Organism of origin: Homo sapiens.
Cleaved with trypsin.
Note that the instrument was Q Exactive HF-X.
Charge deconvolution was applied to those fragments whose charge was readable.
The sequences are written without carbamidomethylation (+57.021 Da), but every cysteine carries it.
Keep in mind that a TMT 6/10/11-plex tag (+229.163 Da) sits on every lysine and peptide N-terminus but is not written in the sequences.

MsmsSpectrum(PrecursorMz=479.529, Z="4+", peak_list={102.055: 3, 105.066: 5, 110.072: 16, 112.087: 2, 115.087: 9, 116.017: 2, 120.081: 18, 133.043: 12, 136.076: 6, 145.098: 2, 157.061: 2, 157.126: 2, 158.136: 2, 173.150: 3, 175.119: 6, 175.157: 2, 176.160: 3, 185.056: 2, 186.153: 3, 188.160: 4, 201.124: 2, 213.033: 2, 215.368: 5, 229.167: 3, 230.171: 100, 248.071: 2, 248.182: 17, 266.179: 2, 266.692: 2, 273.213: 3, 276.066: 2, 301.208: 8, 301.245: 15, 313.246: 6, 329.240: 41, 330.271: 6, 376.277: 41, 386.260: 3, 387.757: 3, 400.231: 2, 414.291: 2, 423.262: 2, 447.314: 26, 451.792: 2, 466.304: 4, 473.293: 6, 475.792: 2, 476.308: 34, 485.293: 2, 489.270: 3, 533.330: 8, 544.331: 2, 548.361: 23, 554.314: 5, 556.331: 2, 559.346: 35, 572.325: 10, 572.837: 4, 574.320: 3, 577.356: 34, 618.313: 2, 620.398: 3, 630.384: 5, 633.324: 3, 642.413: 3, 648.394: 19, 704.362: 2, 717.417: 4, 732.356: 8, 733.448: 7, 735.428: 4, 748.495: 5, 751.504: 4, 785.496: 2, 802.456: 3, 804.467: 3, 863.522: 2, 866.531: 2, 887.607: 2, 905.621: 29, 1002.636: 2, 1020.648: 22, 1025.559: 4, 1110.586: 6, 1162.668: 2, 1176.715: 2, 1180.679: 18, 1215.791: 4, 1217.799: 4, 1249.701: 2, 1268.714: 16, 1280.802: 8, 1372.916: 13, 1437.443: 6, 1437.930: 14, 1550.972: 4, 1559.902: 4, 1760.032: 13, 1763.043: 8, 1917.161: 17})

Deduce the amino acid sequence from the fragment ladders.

Since the precursor at m/z 479.529 has charge 4+, its neutral mass is 1914.087 Da.

The y series goes from the C-terminus, and its starting value is water plus a proton (19.018):
y1 376.277: +357.259 = K(+229.16)
y2 447.314: +71.037 = A
y3 548.361: +101.047 = T
y4 905.621: +357.260 = K(+229.16)
y5 1020.648: +115.027 = D
y6 1180.679: +160.031 = C(+57.02)
From: last y ion; to: whole peptide (MH+); difference: 734.42 = an unresolved gap

Series: b; read from: N-terminus; start: a proton (1.007):
b1 329.240: +328.233 = V with the terminal +229.16
b2 476.308: +147.068 = F
b3 577.356: +101.048 = T
b4 648.394: +71.038 = A
b5 735.428: +87.034 = S

For the matched peptide, VFTASCDKTAK, the calculated mass is 1914.085 Da.

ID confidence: confident
Peak assignments:
ion	m/z
cleaved tag	230.17
b1	329.24
y1	376.28
b3-H2O	559.35
b2	476.31
b3	577.36
y4	905.62
y2	447.31
y3	548.36
y5	1020.65
b4	648.39
y6	1180.68
imm. F	120.08
a1	301.25
imm. C(cam)	133.04
internal-DK	473.29
b4-H2O	630.38
b5	735.43
b5-H2O	717.42
internal-CDK	633.32
a4	620.40
y5-H2O	1002.64
internal-CD	276.07
y4-H2O	887.61
y7-H2O	1249.70
internal-SC	248.07
y6-H2O	1162.67